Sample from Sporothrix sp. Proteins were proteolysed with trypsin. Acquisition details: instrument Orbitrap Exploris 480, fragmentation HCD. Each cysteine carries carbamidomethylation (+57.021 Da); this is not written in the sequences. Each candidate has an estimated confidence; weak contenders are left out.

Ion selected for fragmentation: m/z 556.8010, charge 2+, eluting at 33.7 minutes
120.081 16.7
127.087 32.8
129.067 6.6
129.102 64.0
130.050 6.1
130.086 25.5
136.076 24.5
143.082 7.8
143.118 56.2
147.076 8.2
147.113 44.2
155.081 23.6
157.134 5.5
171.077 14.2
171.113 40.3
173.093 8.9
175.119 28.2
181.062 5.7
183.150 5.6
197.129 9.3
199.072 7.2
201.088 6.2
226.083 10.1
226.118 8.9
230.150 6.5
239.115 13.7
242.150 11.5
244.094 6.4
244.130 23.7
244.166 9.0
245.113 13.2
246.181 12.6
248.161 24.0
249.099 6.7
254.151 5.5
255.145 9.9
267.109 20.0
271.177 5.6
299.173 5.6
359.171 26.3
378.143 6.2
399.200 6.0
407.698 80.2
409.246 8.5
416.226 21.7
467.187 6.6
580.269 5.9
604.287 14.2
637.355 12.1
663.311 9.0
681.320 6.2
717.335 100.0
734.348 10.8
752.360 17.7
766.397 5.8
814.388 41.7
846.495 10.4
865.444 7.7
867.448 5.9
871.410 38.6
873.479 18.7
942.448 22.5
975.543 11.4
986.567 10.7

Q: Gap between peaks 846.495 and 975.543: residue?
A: The observed gap, 129.048, agrees with the residue mass of glutamate (E), 129.043.

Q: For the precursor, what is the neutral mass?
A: First m/z − 1.00728, then × 2: 1111.587 Da.

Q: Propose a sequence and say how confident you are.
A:
#1 HEEALTALTK	very high, 99%

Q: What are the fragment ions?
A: 147.113: y1, 248.161: y2, 846.495: y8, 975.543: y9, 267.109: b2, 467.187: b4, 580.269: b5, 681.320: b6, 752.360: b7, 865.444: b8, 129.102: y1-H2O, 130.086: y1-NH3, 230.150: y2-H2O, 249.099: b2-H2O, 378.143: b3-H2O, 663.311: b6-H2O, 734.348: b7-H2O, 239.115: a2

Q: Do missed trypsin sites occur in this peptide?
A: No missed sites.

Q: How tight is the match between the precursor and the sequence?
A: The error is +0.1 ppm relative to the theoretical m/z of 556.8009.

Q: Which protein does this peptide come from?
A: TOM (Translocase of outer membrane) complex component (TOM70, A0ABP0C2A4, Sporothrix eucalyptigena), residues 364 to 373 (other genes whose proteins hold it: 1).